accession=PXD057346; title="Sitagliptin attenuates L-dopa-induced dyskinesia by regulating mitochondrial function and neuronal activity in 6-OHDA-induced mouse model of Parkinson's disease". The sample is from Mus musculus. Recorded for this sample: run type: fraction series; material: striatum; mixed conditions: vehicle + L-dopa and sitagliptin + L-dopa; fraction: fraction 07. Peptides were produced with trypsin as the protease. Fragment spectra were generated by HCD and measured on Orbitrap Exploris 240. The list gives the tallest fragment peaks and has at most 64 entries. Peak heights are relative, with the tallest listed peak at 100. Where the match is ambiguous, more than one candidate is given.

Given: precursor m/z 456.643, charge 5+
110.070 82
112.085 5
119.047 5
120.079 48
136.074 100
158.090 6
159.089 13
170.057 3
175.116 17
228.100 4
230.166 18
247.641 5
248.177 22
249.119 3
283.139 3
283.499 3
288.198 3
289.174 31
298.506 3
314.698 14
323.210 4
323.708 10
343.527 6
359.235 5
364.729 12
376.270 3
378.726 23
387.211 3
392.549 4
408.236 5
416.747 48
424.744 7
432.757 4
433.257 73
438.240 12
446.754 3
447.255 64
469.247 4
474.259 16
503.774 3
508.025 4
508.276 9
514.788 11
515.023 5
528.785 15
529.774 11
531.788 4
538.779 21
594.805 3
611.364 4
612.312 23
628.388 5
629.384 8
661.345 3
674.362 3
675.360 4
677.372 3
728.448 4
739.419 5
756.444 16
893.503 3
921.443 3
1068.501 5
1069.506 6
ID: [TMT6plex]-RIEQHYFEDWGK[TMT6plex]GR
Confidence: very high
Modified residues: a TMT 6/10/11-plex tag on the N-terminus and a TMT 6/10/11-plex tag on K12 | Cleavages seen: 9 of 13 | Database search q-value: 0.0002 | From protein: Metaxin-2 (Mtx2, O88441) | Residues: 248-261
Assigned peaks:
110.070 82 immonium H
112.085 5 immonium R-NH3
119.047 5 ?
120.079 48 immonium F
136.074 100 immonium Y
158.090 6 y1-NH3
159.089 13 immonium W
170.057 3 ?
175.116 17 y1
228.100 4 ?
230.166 18 tag ion
247.641 5 ?
248.177 22 ?
249.119 3 ?
283.139 3 ?
283.499 3 ?
288.198 3 ?
289.174 31 ?
298.506 3 b5 3+
314.698 14 b3 2+
323.210 4 ?
323.708 10 y4 2+
343.527 6 ?
359.235 5 ?
364.729 12 ?
376.270 3 ?
378.726 23 b4 2+
387.211 3 ?
392.549 4 ?
408.236 5 y5-NH3 2+
416.747 48 y5 2+
424.744 7 ?
432.757 4 ?
433.257 73 ?
438.240 12 ?
446.754 3 ?
447.255 64 b5 2+
469.247 4 ?
474.259 16 y6 2+
503.774 3 ?
508.025 4 ?
508.276 9 ?
514.788 11 ?
515.023 5 ?
528.785 15 b6 2+
529.774 11 y7-H2O 2+
531.788 4 ?
538.779 21 y7 2+
594.805 3 ?
611.364 4 b3-NH3
612.312 23 y8 2+
628.388 5 b3
629.384 8 y4-NH3
661.345 3 ?
674.362 3 ?
675.360 4 ?
677.372 3 ?
728.448 4 a4
739.419 5 b4-NH3
756.444 16 b4
893.503 3 b5
921.443 3 ?
1068.501 5 ?
1069.506 6 ?